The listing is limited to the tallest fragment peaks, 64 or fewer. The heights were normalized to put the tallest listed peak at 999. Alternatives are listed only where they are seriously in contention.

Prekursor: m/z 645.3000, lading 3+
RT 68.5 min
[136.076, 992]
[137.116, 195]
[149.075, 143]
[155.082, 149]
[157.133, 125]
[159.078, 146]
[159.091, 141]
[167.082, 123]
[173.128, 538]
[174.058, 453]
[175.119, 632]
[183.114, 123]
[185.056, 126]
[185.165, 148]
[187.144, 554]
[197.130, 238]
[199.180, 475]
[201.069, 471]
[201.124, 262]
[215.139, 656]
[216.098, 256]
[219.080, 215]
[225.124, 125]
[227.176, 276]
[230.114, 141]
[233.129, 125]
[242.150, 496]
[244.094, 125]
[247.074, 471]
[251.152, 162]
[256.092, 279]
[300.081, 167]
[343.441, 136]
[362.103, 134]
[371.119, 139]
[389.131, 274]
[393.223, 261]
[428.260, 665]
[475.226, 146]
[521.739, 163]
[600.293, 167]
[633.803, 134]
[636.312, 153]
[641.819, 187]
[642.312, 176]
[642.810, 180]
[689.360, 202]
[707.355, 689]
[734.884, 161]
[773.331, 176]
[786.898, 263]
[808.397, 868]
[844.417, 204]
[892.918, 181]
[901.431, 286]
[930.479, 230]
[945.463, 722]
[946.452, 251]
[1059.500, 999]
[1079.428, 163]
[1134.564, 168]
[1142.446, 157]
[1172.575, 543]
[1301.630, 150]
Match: MDDSALQ[Deamidated]LNHTANEFAR
ID confidence: 0.85
Other contenders: MDDSALQLNHTANEFAR at M+1 (confidence 0.10)
Either deamidation, or the instrument picked a heavier isotope.
Mods: deamidation on Q7
Formula: C80H124N24O30S
Monoisotopic mass: 1932.8636 Da
Share of listed intensity explained: 39%
Backbone bonds with an ion: 11 of 16
From protein: Sorting nexin-18 (SNX18, Q96RF0)
Residues: 438-454
Species: Homo sapiens
Fragment annotation (top candidate): {"y1": 175.119, "y3": 393.223, "y5": 636.312, "y6": 707.355, "y7": 808.397, "y8": 945.463, "y9": 1059.500, "y10": 1172.575, "y11": 1301.630, "y14²⁺": 786.898, "y15²⁺": 844.417, "b2": 247.074, "b3": 362.103, "y9-NH3²⁺": 521.739, "y11-H2O²⁺": 642.312, "y11-NH3²⁺": 642.810, "y16-H2O²⁺": 892.918, "a2": 219.080, "int. DDSA": 389.131}

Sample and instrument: Organism(s): Homo sapiens. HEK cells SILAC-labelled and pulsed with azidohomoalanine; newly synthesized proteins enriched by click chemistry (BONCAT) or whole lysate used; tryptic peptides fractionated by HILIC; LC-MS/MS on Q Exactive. The sample: material: cultured cells; fraction: HILIC fraction 10. Enzyme used for proteolysis: trypsin. For these spectra the fragmentation method was HCD.